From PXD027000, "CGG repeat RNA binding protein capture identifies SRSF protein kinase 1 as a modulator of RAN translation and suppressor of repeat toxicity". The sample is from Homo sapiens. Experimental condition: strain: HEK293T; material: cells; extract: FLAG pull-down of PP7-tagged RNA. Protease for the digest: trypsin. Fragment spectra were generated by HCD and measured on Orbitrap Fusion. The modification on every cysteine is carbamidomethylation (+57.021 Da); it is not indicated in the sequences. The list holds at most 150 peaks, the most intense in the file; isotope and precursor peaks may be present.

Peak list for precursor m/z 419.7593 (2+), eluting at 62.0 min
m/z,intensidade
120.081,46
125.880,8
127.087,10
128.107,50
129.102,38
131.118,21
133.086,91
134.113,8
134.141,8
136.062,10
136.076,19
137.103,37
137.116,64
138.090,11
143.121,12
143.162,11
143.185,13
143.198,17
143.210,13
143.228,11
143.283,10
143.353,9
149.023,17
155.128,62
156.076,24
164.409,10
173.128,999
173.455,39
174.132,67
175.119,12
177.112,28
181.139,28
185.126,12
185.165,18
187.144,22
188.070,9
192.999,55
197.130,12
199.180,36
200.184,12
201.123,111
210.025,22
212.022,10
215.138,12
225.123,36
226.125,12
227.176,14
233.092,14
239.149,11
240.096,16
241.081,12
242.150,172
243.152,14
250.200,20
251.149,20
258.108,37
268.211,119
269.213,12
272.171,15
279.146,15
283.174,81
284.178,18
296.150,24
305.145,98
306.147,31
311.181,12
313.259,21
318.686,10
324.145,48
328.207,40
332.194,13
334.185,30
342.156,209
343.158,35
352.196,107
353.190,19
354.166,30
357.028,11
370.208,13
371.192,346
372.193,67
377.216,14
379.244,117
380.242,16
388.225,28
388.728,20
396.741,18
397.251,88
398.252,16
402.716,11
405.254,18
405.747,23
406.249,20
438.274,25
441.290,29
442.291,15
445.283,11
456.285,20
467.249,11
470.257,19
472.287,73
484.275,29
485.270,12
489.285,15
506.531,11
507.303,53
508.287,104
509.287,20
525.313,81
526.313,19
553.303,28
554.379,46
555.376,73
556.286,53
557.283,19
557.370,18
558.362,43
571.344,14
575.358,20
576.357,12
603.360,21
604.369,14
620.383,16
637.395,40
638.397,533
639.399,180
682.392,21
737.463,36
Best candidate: TVLQEIK[Label:13C(6)15N(2)]
Conf.: 0.99
Chemical formula: C31[13C]6H67N7[15N]2O12
Precursor error: -1.3 ppm
Share of listed intensity explained: 57%
Ions assigned: y1 155.13 | y2 268.21 | y3 397.25 | y4 525.31 | y5 638.40 | y6 737.46 | b2 201.12 | y1-H2O 137.12 | y2-H2O 250.20 | y3-H2O 379.24 | y4-H2O 507.30 | y4-NH3 508.29 | y5-H2O 620.38 | b5-H2O 553.30 | a2 173.13 | QE-H2O internal 240.10 | LQ internal 242.15 | QE internal 258.11 | LQE internal 371.19 | LQEI internal 484.28 | a2 13C 174.13 | LQ internal 13C 243.15 | y2 13C 269.21 | LQE internal 13C 372.19 | y3 13C 398.25 | y4-NH3 13C 509.29 | y4 13C 526.31 | y5 13C 639.40